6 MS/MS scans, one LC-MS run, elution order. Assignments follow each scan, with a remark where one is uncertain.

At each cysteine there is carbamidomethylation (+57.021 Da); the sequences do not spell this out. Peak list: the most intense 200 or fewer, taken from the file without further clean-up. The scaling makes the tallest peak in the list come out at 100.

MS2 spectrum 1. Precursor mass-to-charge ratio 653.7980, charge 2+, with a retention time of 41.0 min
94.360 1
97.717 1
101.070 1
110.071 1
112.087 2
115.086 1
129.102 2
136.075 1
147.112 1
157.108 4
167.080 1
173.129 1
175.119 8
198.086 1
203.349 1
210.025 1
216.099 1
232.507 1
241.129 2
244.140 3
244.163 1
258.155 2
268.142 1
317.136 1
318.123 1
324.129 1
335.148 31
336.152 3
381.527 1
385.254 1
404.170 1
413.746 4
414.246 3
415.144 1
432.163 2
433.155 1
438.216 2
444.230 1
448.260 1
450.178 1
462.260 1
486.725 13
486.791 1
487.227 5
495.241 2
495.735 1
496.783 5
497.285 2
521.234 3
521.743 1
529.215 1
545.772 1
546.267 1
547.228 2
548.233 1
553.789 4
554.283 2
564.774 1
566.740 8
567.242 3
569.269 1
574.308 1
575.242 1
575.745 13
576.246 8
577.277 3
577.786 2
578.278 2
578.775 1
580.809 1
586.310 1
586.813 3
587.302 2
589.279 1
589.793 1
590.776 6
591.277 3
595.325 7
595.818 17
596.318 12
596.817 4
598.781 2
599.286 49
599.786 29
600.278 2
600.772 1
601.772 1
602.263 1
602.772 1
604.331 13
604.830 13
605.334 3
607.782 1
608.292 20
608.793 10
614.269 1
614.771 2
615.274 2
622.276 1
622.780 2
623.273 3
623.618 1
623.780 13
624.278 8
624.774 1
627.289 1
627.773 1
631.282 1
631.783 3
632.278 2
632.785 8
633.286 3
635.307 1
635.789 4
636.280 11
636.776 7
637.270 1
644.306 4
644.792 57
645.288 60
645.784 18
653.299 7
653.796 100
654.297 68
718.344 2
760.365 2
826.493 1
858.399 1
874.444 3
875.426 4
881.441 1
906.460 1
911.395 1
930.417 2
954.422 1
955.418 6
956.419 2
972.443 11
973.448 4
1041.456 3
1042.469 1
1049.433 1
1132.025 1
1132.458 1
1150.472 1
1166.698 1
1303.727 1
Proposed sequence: TRWCRPDCR
Confidence: fairly confident
Next best: -
Explained peaks: R-17 immonium (112.087) | y1-18 (157.108) | y1 (175.119) | b2-17 (241.129) | b2 (258.155) | y2-18 (317.136) | y2-17 (318.123) | y2 (335.148) | y2 13C (336.152) | y3-18 (432.163) | b3 (444.230) | y3 (450.178) | b7^2 (486.725) | b7^2 13C (487.227) | y4-18 (529.215) | y4 (547.228) | y4 13C (548.233) | b8^2 (566.740) | b8^2 13C (567.242) | precursor-18^2 (644.792) | precursor-17^2 (645.288) | precursor-17^2 13C (645.784) | precursor^2 (653.796) | precursor^2 13C (654.297) | b5 (760.365) | b7-17 (955.418) | b7-17 13C (956.419) | b7 (972.443) | b7 13C (973.448) | y7 (1049.433)

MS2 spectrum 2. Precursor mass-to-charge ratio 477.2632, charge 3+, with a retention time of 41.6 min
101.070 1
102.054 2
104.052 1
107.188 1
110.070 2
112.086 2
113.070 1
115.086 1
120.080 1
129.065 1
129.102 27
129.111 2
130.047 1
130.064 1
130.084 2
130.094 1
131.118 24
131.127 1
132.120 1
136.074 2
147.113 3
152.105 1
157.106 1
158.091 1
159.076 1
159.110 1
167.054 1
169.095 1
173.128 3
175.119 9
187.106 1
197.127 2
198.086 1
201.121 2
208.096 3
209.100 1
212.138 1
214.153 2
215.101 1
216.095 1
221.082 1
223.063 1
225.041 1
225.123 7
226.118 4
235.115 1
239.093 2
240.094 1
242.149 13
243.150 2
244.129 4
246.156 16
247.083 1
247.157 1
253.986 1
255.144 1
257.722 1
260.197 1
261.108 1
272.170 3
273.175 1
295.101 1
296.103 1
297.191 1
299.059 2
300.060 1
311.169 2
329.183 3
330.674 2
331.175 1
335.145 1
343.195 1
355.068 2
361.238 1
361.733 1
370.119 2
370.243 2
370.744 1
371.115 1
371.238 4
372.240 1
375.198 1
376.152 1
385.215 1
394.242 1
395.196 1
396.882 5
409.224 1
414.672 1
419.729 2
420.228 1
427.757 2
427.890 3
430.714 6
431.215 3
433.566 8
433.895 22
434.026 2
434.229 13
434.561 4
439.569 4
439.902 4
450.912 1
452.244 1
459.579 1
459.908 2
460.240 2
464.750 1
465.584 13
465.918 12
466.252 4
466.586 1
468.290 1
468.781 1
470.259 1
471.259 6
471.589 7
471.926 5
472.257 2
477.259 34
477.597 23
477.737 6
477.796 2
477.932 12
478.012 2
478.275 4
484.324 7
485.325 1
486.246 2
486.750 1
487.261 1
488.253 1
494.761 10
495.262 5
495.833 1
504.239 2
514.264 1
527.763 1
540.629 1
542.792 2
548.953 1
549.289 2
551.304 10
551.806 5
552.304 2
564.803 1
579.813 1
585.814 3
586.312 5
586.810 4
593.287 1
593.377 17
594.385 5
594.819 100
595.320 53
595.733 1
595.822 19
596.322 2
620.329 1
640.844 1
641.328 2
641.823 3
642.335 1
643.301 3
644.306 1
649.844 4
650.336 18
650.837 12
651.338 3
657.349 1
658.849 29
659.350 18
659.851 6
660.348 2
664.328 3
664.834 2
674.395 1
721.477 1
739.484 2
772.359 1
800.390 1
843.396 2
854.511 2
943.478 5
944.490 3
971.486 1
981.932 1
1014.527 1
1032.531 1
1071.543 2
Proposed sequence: LQSLKAEREEAR
Confidence: confident
Next best: -
Explained peaks: Q immonium (101.070) | E immonium (102.054) | R-17 immonium (112.086) | y1-18 (157.106) | y1-17 (158.091) | internal SL-28 (173.128) | y1 (175.119) | internal QS-18 (198.086) | internal SL (201.121) | a2 (214.153) | internal QS (216.095) | b2-17 (225.123) | b2 (242.149) | b2 13C (243.150) | y2 (246.156) | y2 13C (247.157) | b3-18 (311.169) | b3 (329.183) | y5^2 (330.674) | y5^2 13C (331.175) | y3 (375.198) | y6^2 (395.196) | y10^3 (396.882) | y7^2 (430.714) | y7^2 13C (431.215) | y11^3 (439.569) | y11^3 13C (439.902) | precursor-18^3 (471.259) | precursor-17^3 (471.589) | precursor-17^3 13C (471.926) | precursor-17^3 13C2 (472.257) | precursor^3 (477.259) | precursor^3 13C (477.597) | precursor^3 13C2 (477.932) | y8-17^2 (486.246) | y8-17^2 13C (486.750) | y8^2 (494.761) | y8^2 13C (495.262) | y4 (504.239) | y9-17^2 (542.792) | y9^2 (551.304) | y9^2 13C (551.806) | y9^2 13C2 (552.304) | y10-18^2 (585.814) | y10-17^2 (586.312) | y10-17^2 13C (586.810) | y10^2 (594.819) | y10^2 13C (595.320) | y10^2 13C2 (595.822) | y10^2 13C3 (596.322) | y11-18^2 (649.844) | y11-17^2 (650.336) | y11-17^2 13C (650.837) | y11-17^2 13C2 (651.338) | y11^2 (658.849) | y11^2 13C (659.350) | y11^2 13C2 (659.851) | y11^2 13C3 (660.348) | y6-17 (772.359) | y7-17 (843.396) | y8-17 (971.486)

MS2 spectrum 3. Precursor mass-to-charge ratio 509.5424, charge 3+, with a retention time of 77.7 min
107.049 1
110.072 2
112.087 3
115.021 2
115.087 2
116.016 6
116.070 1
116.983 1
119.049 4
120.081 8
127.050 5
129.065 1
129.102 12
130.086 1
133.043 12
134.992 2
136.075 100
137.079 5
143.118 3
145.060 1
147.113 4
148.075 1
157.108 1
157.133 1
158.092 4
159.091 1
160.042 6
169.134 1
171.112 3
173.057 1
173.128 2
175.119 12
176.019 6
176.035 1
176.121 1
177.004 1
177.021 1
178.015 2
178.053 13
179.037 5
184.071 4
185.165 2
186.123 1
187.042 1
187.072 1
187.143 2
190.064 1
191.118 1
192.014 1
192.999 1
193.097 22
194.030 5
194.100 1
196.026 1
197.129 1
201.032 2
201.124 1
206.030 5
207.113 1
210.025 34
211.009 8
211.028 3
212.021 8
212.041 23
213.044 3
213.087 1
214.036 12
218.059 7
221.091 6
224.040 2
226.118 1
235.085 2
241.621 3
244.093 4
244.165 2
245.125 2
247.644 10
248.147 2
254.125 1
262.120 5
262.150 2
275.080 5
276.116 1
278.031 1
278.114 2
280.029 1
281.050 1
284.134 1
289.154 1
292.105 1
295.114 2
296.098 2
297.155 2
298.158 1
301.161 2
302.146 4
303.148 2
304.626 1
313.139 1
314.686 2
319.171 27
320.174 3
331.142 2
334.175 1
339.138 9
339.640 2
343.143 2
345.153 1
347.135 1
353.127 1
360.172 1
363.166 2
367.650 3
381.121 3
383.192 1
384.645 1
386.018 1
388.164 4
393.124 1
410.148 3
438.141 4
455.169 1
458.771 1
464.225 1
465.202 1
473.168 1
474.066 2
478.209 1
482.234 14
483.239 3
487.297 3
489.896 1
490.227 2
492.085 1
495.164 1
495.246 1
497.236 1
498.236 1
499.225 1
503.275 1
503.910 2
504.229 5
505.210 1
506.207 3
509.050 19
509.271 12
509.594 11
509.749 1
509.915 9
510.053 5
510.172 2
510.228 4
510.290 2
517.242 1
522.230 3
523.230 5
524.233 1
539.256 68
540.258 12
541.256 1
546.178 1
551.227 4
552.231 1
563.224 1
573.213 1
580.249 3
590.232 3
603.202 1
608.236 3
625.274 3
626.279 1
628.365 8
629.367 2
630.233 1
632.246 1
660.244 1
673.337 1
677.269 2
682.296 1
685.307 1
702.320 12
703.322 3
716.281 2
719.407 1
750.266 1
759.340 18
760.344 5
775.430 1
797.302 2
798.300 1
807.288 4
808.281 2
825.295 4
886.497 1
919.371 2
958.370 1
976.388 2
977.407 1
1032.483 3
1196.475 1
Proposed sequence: LNCSCLNGGTCDR
Confidence: leaning
Next best: -
Explained peaks: R-17 immonium (112.087) | C(cam) immonium (133.043) | y1-18 (157.108) | y1-17 (158.092) | y1 (175.119) | y1 13C (176.121) | y4^2 (276.116) | y5^2 (304.626) | a3 (360.172) | b3 (388.164) | y4 (551.227) | y4 13C (552.231) | y5-18 (590.232) | y5 (608.236) | b8 (919.371) | b9-18 (958.370) | b9 (976.388)

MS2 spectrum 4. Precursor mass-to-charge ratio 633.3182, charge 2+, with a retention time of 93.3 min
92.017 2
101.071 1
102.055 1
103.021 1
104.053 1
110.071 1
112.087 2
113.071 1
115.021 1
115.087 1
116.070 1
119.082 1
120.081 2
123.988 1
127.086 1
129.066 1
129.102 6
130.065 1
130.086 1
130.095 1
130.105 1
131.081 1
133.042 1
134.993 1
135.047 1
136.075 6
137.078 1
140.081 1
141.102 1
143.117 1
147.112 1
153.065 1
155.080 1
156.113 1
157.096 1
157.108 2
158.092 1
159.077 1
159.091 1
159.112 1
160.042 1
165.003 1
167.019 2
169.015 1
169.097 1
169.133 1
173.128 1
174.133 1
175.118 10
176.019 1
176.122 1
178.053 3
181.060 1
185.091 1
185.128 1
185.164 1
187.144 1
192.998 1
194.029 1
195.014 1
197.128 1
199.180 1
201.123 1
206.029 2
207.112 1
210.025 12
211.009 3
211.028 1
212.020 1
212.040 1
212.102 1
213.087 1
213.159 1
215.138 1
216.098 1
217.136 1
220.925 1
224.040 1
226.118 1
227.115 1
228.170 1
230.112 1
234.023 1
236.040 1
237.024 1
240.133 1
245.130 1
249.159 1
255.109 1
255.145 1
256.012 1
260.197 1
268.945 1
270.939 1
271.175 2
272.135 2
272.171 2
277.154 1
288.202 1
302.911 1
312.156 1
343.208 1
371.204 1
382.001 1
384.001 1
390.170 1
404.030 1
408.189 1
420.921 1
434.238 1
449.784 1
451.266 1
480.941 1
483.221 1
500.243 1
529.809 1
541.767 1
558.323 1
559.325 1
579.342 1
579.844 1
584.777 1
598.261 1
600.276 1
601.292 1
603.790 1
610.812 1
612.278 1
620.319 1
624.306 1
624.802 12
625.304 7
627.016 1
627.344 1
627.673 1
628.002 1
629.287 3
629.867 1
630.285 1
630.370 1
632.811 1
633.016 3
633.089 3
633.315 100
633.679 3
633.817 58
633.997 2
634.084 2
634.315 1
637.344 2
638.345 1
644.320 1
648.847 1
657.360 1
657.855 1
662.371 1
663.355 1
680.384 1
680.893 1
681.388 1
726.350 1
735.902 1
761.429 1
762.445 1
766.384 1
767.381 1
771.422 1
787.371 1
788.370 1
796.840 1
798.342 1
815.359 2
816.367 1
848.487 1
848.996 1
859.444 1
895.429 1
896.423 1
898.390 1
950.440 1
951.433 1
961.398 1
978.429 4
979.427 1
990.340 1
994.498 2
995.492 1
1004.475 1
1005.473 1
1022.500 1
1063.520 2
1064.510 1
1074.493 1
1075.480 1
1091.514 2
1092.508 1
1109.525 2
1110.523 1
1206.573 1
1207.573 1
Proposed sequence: RDVEEWYIR
Confidence: confident
Next best: -
Explained peaks: E immonium (102.055) | R-17 immonium (112.087) | Y immonium (136.075) | Y immonium 13C (137.078) | y1-18 (157.108) | y1-17 (158.092) | W immonium (159.091) | y1 (175.118) | y1 13C (176.122) | internal YI-28 (249.159) | b2-17 (255.109) | y2-17 (271.175) | b2 (272.135) | internal YI (277.154) | y2 (288.202) | a3 (343.208) | b3 (371.204) | b6^2 (408.189) | y3-17 (434.238) | y3 (451.266) | b4-17 (483.221) | b4 (500.243) | a5 (601.292) | y4-17 (620.319) | precursor-18^2 (624.306) | precursor-17^2 (624.802) | precursor-17^2 13C (625.304) | b5 (629.287) | b5 13C (630.285) | precursor^2 (633.315) | precursor^2 13C (633.817) | precursor^2 13C2 (634.315) | y4 (637.344) | y4 13C (638.345) | y5 (766.384) | y5 13C (767.381) | a6 (787.371) | a6 13C (788.370) | b6-17 (798.342) | b6 (815.359) | b6 13C (816.367) | y6 (895.429) | a7 (950.440) | b7-17 (961.398) | b7 (978.429) | b7 13C (979.427) | y7 (994.498) | a8 (1063.520) | b8-17 (1074.493) | b8 (1091.514) | b8 13C (1092.508) | y8 (1109.525) | y8 13C (1110.523)

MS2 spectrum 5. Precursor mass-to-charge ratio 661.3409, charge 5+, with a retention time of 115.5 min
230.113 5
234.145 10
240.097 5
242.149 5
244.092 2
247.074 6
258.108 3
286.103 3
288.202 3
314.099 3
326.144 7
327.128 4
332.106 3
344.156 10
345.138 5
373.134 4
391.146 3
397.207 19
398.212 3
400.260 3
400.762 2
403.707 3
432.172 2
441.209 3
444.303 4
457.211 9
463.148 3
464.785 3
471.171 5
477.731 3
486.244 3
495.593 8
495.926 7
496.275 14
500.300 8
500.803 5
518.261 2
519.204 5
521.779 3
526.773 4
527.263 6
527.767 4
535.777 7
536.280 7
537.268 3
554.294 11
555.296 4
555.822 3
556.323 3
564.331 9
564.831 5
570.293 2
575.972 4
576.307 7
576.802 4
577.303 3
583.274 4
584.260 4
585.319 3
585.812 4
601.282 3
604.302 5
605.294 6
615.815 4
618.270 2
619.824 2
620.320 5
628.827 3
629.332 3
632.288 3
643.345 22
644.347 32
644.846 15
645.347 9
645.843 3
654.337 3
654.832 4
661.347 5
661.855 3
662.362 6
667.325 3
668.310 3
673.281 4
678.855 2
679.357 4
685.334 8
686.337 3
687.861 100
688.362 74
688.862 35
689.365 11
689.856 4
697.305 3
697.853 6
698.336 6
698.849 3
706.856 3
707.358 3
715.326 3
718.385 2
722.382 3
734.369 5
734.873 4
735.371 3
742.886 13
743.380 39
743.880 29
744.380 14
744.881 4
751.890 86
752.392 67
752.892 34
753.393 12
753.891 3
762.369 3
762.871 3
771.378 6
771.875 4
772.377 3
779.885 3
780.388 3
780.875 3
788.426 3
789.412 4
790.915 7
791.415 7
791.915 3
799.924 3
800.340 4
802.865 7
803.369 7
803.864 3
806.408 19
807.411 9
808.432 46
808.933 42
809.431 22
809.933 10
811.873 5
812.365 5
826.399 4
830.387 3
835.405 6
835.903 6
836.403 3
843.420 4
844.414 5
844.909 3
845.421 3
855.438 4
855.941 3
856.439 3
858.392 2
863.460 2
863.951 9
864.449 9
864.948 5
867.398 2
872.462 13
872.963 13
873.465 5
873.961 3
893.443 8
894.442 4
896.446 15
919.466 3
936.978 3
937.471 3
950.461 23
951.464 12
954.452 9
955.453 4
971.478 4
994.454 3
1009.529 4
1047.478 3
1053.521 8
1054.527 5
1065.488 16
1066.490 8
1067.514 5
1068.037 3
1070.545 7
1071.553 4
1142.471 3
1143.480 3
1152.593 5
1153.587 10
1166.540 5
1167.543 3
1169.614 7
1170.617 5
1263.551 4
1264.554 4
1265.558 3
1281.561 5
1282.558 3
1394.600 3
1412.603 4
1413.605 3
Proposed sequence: QTEELNKQVVSSSEQLQSCQAEIIELRR
Confidence: confident
Next best: -
Explained peaks: b2 (230.113) | internal EQ-18 (240.097) | internal QL (242.149) | internal EQ (258.108) | internal SEQ-18 (327.128) | internal SEQ (345.138) | internal SSSE (391.146) | y6^2 (400.260) | y6^2 13C (400.762) | internal SSEQ (432.172) | y3 (444.303) | y7^2 (464.785) | b4-17 (471.171) | b8-17^2 (477.731) | b8^2 (486.244) | y8^2 (500.300) | y8^2 13C (500.803) | b9-18^2 (526.773) | b9-17^2 (527.263) | b9-17^2 13C (527.767) | b9^2 (535.777) | b9^2 13C (536.280) | y9-17^2 (555.822) | y4-17 (556.323) | y9^2 (564.331) | y9^2 13C (564.831) | b10-18^2 (576.307) | b10-17^2 (576.802) | b10-17^2 13C (577.303) | b5-18 (583.274) | b5-17 (584.260) | b5 (601.282) | b11-18^2 (619.824) | b11-17^2 (620.320) | b11^2 (628.827) | b11^2 13C (629.332) | y10^2 (644.347) | y10^2 13C (644.846) | y10^2 13C2 (645.347) | y10^2 13C3 (645.843) | y11-18^2 (678.855) | y11-18^2 13C (679.357) | y11^2 (687.861) | y11^2 13C (688.362) | y11^2 13C2 (688.862) | y11^2 13C3 (689.365) | b13-18^2 (706.856) | b13-18^2 13C (707.358) | b6 (715.326) | y12-18^2 (742.886) | y12-17^2 (743.380) | y12-17^2 13C (743.880) | y12-17^2 13C2 (744.380) | y12-17^2 13C3 (744.881) | y12^2 (751.890) | y12^2 13C (752.392) | y12^2 13C2 (752.892) | y12^2 13C3 (753.393) | b14-18^2 (771.378) | b14-18^2 13C (771.875) | b14-18^2 13C2 (772.377) | y13-17^2 (799.924) | y13^2 (808.432) | y13^2 13C (808.933) | y13^2 13C2 (809.431) | y13^2 13C3 (809.933) | b7-17 (826.399) | b15-18^2 (835.405) | b15-18^2 13C (835.903) | b15-18^2 13C2 (836.403) | b7 (843.420) | b15^2 (844.414) | b15^2 13C (844.909) | y22^3 (863.460) | y14-17^2 (863.951) | y14-17^2 13C (864.449) | y14-17^2 13C2 (864.948) | y14^2 (872.462) | y14^2 13C (872.963) | y14^2 13C2 (873.465) | y14^2 13C3 (873.961) | y15^2 (936.978) | y15^2 13C (937.471) | b8-17 (954.452) | b8-17 13C (955.453) | b8 (971.478) | b9-17 (1053.521) | b9-17 13C (1054.527) | b9 (1070.545) | b9 13C (1071.553) | b10-17 (1152.593) | b10 (1169.614) | b10 13C (1170.617)

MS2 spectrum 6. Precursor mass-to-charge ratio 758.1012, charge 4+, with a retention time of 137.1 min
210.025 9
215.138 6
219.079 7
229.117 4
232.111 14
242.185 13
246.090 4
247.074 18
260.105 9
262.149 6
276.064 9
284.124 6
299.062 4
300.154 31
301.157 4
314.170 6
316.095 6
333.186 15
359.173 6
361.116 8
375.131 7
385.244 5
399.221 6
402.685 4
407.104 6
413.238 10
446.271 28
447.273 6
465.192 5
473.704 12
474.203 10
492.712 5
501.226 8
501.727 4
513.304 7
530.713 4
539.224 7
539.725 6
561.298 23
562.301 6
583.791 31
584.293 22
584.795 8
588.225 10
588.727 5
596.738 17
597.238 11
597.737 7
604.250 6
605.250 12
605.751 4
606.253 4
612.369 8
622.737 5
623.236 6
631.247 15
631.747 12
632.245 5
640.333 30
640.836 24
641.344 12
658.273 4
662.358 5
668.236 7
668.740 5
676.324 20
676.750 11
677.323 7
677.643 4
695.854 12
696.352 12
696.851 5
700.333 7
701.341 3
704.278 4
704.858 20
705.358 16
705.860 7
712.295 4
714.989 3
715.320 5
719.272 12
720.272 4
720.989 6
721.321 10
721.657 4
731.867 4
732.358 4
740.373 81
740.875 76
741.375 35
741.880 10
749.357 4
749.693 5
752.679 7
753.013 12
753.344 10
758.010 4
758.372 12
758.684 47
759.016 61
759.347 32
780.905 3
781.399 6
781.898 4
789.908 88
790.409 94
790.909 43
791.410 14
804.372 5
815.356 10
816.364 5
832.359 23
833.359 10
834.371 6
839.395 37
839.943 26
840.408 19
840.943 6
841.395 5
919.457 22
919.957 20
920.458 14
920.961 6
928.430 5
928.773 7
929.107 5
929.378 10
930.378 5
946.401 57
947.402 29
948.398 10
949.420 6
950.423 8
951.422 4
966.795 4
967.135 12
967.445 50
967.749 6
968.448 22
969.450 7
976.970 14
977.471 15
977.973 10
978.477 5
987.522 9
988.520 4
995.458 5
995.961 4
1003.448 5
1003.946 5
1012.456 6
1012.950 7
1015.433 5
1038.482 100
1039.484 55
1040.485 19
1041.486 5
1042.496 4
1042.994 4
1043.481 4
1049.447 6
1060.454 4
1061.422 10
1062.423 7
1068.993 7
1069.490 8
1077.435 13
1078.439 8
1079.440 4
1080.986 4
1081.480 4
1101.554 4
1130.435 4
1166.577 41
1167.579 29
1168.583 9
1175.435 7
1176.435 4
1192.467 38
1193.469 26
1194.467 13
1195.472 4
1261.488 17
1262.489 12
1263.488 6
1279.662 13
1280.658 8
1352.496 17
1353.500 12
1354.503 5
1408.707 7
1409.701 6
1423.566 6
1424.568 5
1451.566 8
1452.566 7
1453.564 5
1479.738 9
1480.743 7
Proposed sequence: MDNSRDLNMDCVVAEIKAQYDDIASR
Confidence: confident
Next best: -
Explained peaks: a2 (219.079) | internal DL (229.117) | internal CV-28 (232.111) | internal IK (242.185) | internal NM (246.090) | b2 (247.074) | internal CV (260.105) | y2 (262.149) | internal DC (276.064) | internal VAE (300.154) | internal VAE 13C (301.157) | internal AEI (314.170) | y3 (333.186) | internal LNM (359.173) | b3 (361.116) | internal DCV (375.131) | internal VVAE (399.221) | internal MDC (407.104) | internal VAEI (413.238) | y4 (446.271) | y4 13C (447.273) | b8-17^2 (465.192) | b8^2 (473.704) | internal DLNM (474.203) | b9-17^2 (530.713) | b9^2 (539.224) | b9^2 13C (539.725) | y5 (561.298) | y5 13C (562.301) | y10^2 (583.791) | y10^2 13C (584.293) | y10^2 13C2 (584.795) | b10-17^2 (588.225) | b10-17^2 13C (588.727) | b10^2 (596.738) | b10^2 13C (597.238) | b10^2 13C2 (597.737) | b5 (604.250) | y11^2 (640.333) | y11^2 13C (640.836) | b11-17^2 (668.236) | b11-17^2 13C (668.740) | y6 (676.324) | b11^2 (676.750) | y6 13C (677.323) | y12-18^2 (695.854) | y12-18^2 13C (696.352) | y12-18^2 13C2 (696.851) | y12^2 (704.858) | y12^2 13C (705.358) | y12^2 13C2 (705.860) | b6 (719.272) | b6 13C (720.272) | y13^2 (740.373) | y13^2 13C (740.875) | y13^2 13C2 (741.375) | y13^2 13C3 (741.880) | y14-18^2 (780.905) | y14-17^2 (781.399) | y14-17^2 13C (781.898) | y14^2 (789.908) | y14^2 13C (790.409) | y14^2 13C2 (790.909) | y14^2 13C3 (791.410) | b7 (832.359) | b7 13C (833.359) | y16^2 (919.457) | y16^2 13C (919.957) | y16^2 13C2 (920.458) | y16^2 13C3 (920.961) | y24^3 (928.430) | y24^3 13C (928.773) | y24^3 13C2 (929.107) | b8-17 (929.378) | b8-17 13C (930.378) | b8 (946.401) | b8 13C (947.402) | b8 13C2 (948.398) | y8-17 (950.423) | y8-17 13C (951.422) | y8 (967.445) | y8 13C (968.448) | y8 13C2 (969.450) | y17^2 (976.970) | y17^2 13C (977.471) | y17^2 13C2 (977.973) | y17^2 13C3 (978.477) | y9 (1038.482) | y9 13C (1039.484) | y9 13C2 (1040.485) | y9 13C3 (1041.486) | a9 (1049.447) | b9 (1077.435) | b9 13C (1078.439) | b9 13C2 (1079.440) | y10 (1166.577) | y10 13C (1167.579) | y10 13C2 (1168.583) | b10-17 (1175.435) | b10-17 13C (1176.435) | b10 (1192.467) | b10 13C (1193.469) | b10 13C2 (1194.467) | b10 13C3 (1195.472) | y11 (1279.662) | y11 13C (1280.658) | b11 (1352.496) | b11 13C (1353.500) | b11 13C2 (1354.503) | y12 (1408.707) | y12 13C (1409.701) | a12 (1423.566) | a12 13C (1424.568) | b12 (1451.566) | b12 13C (1452.566) | b12 13C2 (1453.564) | y13 (1479.738) | y13 13C (1480.743)

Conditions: The study's record names Homo sapiens and Mus musculus. The digesting enzyme was trypsin. Acquired on Q Exactive.